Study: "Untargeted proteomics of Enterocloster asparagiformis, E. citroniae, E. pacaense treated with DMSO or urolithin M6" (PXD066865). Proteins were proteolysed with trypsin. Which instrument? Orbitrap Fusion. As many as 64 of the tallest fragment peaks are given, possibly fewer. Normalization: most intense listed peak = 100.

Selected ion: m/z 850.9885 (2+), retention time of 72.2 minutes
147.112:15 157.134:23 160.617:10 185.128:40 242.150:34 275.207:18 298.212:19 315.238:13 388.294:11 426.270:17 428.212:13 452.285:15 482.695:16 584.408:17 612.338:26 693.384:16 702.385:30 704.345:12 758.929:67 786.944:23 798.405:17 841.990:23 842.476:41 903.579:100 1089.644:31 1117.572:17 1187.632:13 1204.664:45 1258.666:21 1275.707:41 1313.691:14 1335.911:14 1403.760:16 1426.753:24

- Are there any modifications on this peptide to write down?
  Nope.

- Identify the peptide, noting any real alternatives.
  ALLQADADYRPVLKK, very strong, 99%

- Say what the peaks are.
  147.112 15 y1
157.134 23 a2
160.617 10 n/a
185.128 40 b2
242.150 34 LQ internal
275.207 18 y2
298.212 19 b3
315.238 13 n/a
388.294 11 y3
426.270 17 b4
428.212 13 LQAD internal
452.285 15 y7²⁺
482.695 16 n/a
584.408 17 y5
612.338 26 b6
693.384 16 y12-H2O²⁺
702.385 30 y12²⁺
704.345 12 n/a
758.929 67 y13²⁺
786.944 23 n/a
798.405 17 b8
841.990 23 precursor-H2O²⁺
842.476 41 precursor-NH3²⁺
903.579 100 y7
1089.644 31 y9
1117.572 17 b10
1187.632 13 y10-NH3
1204.664 45 y10
1258.666 21 y11-NH3
1275.707 41 y11
1313.691 14 b12
1335.911 14 n/a
1403.760 16 y12
1426.753 24 b13

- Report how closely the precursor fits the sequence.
  +0.2 ppm, based on a calculated m/z of 850.9883.

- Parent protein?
  Small ribosomal subunit protein uS9 (rpsI, A0A3E2V909, Enterocloster citroniae), residues 86 to 100.